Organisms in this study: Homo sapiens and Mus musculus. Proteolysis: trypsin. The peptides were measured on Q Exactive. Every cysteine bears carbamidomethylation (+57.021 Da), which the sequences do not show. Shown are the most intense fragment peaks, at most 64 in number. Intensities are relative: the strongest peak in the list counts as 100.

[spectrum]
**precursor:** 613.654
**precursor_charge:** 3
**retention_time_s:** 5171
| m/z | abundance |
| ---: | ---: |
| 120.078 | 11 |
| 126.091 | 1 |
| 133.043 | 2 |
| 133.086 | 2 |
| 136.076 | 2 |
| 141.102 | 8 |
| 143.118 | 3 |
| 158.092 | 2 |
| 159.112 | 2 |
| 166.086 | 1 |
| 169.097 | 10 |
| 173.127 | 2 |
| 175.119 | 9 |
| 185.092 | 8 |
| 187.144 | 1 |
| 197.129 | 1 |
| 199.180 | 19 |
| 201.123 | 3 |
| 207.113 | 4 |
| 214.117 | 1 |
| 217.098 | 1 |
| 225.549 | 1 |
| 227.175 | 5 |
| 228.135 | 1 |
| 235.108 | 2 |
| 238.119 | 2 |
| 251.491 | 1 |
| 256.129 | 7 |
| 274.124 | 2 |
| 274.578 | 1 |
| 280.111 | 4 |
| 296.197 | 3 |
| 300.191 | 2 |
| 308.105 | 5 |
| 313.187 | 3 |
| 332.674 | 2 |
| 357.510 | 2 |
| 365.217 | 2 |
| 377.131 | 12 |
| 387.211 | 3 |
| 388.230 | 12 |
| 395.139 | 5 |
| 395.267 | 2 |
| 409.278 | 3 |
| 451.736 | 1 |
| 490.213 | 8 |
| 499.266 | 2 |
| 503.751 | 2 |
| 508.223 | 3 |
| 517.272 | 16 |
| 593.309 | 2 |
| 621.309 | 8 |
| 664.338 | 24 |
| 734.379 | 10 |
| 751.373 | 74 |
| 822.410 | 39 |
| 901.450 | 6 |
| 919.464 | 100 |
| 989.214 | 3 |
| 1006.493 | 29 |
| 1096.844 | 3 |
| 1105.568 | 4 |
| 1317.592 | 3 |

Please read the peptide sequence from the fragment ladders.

The precursor has m/z 613.654 and charge 3+, which gives a neutral mass of 1837.940 Da.

From the C-terminus, the y series, with water plus one proton (19.018) as its origin:
y1 175.119: +156.101 = R
y3 388.230: +213.111 = maybe G + R, or N + V; order not shown
y4 517.272: +129.042 = E
y5 664.338: +147.066 = F
y6 751.373: +87.035 = S
y7 822.410: +71.037 = A
y8 919.464: +97.054 = P
y9 1006.493: +87.029 = S
y10 1105.568: +99.075 = V
From the final y ion to the full peptide (MH+): 733.38 = an unassigned stretch

Reading from the N-terminal end, the b series starts at a proton (1.007):
b2 227.175: +226.168 = a mass that would fit L/I + L/I
b3 387.211: +160.036 = C(+57.02)
b5 621.309: +234.098 = maybe A + Y, or F + S, or H + P; order not shown

Given the precursor mass, the b ion at 621.309 and the y ion at 1105.568 break bonds that are 113.08 apart: L/I

Partial sequence: [226.168]C[234.098]LVSPASFE[213.111]R. L = Leu or Ile.

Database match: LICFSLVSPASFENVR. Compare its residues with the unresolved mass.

226.168 Da is LI, whose residues add up to 226.168.
234.098 Da is FS, whose residues add up to 234.100.
213.111 Da is NV, whose residues add up to 213.111.
The whole peptide comes to 1837.940 Da, against 1837.940 measured.

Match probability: 99%
Peak assignments:
imm(C(cam))	133.043
internal-PA-CO	141.102
y1-NH3	158.092
internal-PA	169.097
internal-SL-CO	173.127
y1	175.119
internal-SP	185.092
a2	199.180
internal-SL	201.123
internal-FS-CO	207.113
internal-NV	214.117
internal-FS-H2O	217.098
b2	227.175
internal-FS	235.108
internal-SPA-H2O	238.119
internal-SPA	256.129
internal-IC	274.124
internal-CF-CO	280.111
internal-SLV	300.191
internal-CF	308.105
y5 2+	332.674
internal-CFS-H2O	377.131
b3	387.211
y3	388.230
internal-CFS	395.139
y4-H2O	499.266
y9 2+	503.751
internal-ICFS	508.223
y4	517.272
a5	593.309
b5	621.309
y5	664.338
y6	751.373
y7	822.410
y8-H2O	901.450
y8	919.464
y9	1006.493
y10	1105.568